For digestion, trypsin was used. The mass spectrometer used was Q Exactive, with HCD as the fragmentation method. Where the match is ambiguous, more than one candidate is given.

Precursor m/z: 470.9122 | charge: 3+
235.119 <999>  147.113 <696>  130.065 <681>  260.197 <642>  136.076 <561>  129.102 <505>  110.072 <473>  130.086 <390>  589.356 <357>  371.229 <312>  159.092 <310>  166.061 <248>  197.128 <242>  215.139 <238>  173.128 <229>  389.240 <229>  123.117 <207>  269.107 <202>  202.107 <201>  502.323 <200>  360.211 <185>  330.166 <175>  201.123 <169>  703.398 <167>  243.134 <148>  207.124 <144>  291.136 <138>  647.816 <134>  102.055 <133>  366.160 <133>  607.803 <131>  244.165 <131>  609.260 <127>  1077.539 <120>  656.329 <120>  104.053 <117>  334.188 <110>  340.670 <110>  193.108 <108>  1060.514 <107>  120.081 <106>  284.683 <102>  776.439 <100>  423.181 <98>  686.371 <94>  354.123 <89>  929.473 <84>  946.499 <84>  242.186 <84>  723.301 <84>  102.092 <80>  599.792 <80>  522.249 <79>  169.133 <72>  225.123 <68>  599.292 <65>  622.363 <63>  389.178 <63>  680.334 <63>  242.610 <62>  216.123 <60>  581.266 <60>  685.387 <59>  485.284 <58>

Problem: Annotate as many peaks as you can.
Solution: 147.113 y1 | 260.197 y2 | 389.240 y3 | 502.323 y4 | 589.356 y5 | 703.398 y6 | 946.499 y8 | 1077.539 y9 | 607.803 y10(2+) | 656.329 y11(2+) | 197.128 b2 | 334.188 b3 | 522.249 b5 | 129.102 y1-H2O | 130.086 y1-NH3 | 242.186 y2-H2O | 371.229 y3-H2O | 685.387 y6-H2O | 686.371 y6-NH3 | 929.473 y8-NH3 | 1060.514 y9-NH3 | 599.292 y10-NH3(2+) | 647.816 y11-NH3(2+) | 169.133 a2 | 173.128 SL-CO internal | 201.123 SL internal | 207.124 PH-CO internal | 215.139 LE-CO internal | 225.123 LE-H2O internal | 235.119 PH internal | 243.134 LE internal | 269.107 HM internal | 330.166 SLE internal | 366.160 PHM internal | 423.181 PHMG internal | 609.260 PHMGW internal | 723.301 PHMGWN internal | 102.055 E immonium | 104.053 M immonium | 110.072 H immonium | 159.092 W immonium | 599.792 y10-NH3(2+) isotope

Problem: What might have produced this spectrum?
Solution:
- VPHMGWNSLELK | secure

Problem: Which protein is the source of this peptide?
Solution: Imidazole glycerol phosphate synthase subunit HisH (hisH, A3DJF5, Acetivibrio thermocellus), residues 117 to 128.